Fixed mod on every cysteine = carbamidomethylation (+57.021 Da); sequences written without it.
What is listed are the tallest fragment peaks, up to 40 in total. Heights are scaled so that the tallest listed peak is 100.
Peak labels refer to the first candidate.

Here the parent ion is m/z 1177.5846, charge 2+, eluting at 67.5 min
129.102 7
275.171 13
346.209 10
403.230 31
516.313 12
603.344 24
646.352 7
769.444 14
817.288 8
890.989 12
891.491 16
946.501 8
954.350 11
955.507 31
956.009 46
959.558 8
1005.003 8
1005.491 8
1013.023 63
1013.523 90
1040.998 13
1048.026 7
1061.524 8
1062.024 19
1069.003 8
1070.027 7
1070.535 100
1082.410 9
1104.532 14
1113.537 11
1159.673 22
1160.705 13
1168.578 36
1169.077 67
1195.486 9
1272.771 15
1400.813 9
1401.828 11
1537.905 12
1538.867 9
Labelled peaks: y1-H2O (129.102), y3 (275.171), y4 (346.209), y5 (403.230), y6 (516.313), y7 (603.344), y15++ (769.444), b7 (817.288), y17++ (890.989), y17++ isotope (891.491), y18-H2O++ (946.501), b8 (954.350), y18++ (955.507), y18++ isotope (956.009), y10 (959.558), y19++ (1013.023), y19++ isotope (1013.523), y20-H2O++ (1061.524), y20-NH3++ (1062.024), b20++ (1069.003), y20++ (1070.535), b9 (1082.410), b21++ (1104.532), y12 (1159.673), precursor-H2O++ (1168.578), precursor-NH3++ (1169.077), b10 (1195.486), y13 (1272.771), y14 (1400.813), y14 isotope (1401.828), y15 (1537.905)
Peptide matches: {"VDN(deam)DENEHQLSLRTVSLGAGAK": "confident, 98%"}
Modified residues: deamidation on N3
Molecular formula: C97H160N30O38
Error: +1.6 ppm
Share of listed intensity explained: 90%
Protein match: Nucleophosmin (NPM1, P06748)
Residues: 33-54
Neutral mass: 2353.155 Da
Order taken from the database: V1-D2, N6-E7, S11-L12, R13-V15

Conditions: Sample source (organism): Homo sapiens. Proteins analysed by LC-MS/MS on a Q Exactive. Recorded for this sample: method: Q Exactive, LC-MS/MS. Proteolytic enzyme: trypsin. The experiment used HCD for fragmentation.